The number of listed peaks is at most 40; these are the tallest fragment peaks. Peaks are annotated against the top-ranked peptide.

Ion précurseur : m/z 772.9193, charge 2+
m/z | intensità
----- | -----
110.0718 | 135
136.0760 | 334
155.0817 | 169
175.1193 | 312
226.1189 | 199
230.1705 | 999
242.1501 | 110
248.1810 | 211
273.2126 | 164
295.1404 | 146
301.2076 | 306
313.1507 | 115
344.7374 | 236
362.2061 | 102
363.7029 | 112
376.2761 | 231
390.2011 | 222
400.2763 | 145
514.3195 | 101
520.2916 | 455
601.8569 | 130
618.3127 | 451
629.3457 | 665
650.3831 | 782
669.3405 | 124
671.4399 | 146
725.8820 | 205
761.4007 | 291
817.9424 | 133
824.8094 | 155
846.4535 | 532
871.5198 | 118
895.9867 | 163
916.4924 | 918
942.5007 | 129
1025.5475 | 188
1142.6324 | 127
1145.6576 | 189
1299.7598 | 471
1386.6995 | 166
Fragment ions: 230.1705 -> tag ion, 916.4924 -> y8, 629.3457 -> b4, 520.2916 -> y4, 175.1193 -> y1, 301.2076 -> b1, 1025.5475 -> b8, 273.2126 -> a1, 400.2763 -> b2, 514.3195 -> b3
Suggested sequence: [+229.1629]-AVNDPIADMLTR 99%
Elemental formula: C63[13C]4H114N17[15N]O21S
Precursor error: +0.6 ppm
Intensity explained: 39%
Cleavages seen: 6 of 11
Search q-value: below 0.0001
Protein: Small ribosomal subunit protein uS8 (rpsH, Q31L20)
Residues: 2-13
Species: Synechococcus elongatus

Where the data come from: Derived from Synechococcus elongatus PCC 7942 = FACHB-805. The sample: strain: PCC 7942; method: TMT labelling, nanoLC-MS/MS Q Exactive HF-X, HCD DDA; mixed conditions: uninduced, 2 h induced, 4 h induced degron system (3 replicates each). Digestion enzyme: trypsin.